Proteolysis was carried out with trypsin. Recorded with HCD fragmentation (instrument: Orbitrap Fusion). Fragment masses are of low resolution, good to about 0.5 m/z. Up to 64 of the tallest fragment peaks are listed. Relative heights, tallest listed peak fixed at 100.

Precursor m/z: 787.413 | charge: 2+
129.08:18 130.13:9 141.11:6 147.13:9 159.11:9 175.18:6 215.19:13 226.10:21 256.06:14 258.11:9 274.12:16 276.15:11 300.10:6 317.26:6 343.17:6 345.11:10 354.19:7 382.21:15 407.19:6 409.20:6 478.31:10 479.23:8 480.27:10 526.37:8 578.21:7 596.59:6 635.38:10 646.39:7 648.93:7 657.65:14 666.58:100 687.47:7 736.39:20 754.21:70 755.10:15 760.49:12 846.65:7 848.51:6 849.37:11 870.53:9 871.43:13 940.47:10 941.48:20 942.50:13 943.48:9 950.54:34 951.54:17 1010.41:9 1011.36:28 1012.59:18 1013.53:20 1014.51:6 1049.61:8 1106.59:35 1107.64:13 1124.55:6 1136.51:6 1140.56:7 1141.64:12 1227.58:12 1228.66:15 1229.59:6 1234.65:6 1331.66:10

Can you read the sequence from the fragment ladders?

For precursor m/z 787.413 and charge 2+: neutral mass 1572.811 Da.

y series from the C-terminal end, starting value H2O + H+ (19.018):
y1 175.18: +156.16 = R
y2 276.15: +100.97 = T
y? 635.38: +359.23 = a stretch of undetermined residues
y? 736.39: +101.01 = T
y? 849.37: +112.98 = L/I
y? 950.54: +101.17 = T
y? 1049.61: +99.07 = V
y? 1106.59: +56.98 = G
y? 1234.65: +128.06 = K/Q
y? 1331.66: +97.01 = P
Final y -> MH+: 242.16 = a gap that may be E + L/I, or K/Q + N (this step gives no order)

These steps get as far as {242.16}P(K/Q)GVTLT{359.23}TR, leaving the gaps open. Leu and Ile weigh the same, so both are written L.

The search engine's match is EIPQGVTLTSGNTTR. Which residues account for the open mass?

242.16 = EI (calculated 242.127)
359.23 = SGNT (calculated 359.144)
Whole peptide: calculated 1572.811 Da, measured 1572.811.

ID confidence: near certain
Assignments:
y13^2+	666.58
y11	1106.59
y9	950.54
y7	736.39
y9 isotope	951.54
y11 isotope	1107.64
a2	215.19
y8	849.37
y2	276.15
y13	1331.66
y6	635.38
y2-18	258.11
y10	1049.61
y1	175.18
y12	1234.65